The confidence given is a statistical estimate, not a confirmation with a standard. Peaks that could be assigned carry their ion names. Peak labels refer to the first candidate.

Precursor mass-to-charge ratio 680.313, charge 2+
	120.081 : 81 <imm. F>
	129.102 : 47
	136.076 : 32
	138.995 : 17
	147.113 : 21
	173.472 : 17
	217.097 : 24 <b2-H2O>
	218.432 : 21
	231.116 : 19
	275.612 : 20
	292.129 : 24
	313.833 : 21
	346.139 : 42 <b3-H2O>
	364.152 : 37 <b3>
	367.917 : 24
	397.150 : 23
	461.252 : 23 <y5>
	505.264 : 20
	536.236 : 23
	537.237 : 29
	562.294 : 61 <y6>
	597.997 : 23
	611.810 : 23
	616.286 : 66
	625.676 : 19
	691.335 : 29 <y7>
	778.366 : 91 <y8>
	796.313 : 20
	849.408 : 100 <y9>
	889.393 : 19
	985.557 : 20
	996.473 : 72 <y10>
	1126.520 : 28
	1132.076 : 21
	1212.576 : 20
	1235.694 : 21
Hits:
- FSEFASETGTAGR - confident
PTMs: none | Molecular formula: C58H86N16O22 | Explained intensity: 47% | Cleavages seen: 6 of 12 | Species: Mus musculus | Order taken from the database: F1-E3, G9-R13

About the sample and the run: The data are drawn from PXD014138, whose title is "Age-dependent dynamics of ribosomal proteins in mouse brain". The biological material was derived from Mus musculus. Experimental condition: strain: CD-1 IGS. For digestion, trypsin was used. Measured on Orbitrap Fusion.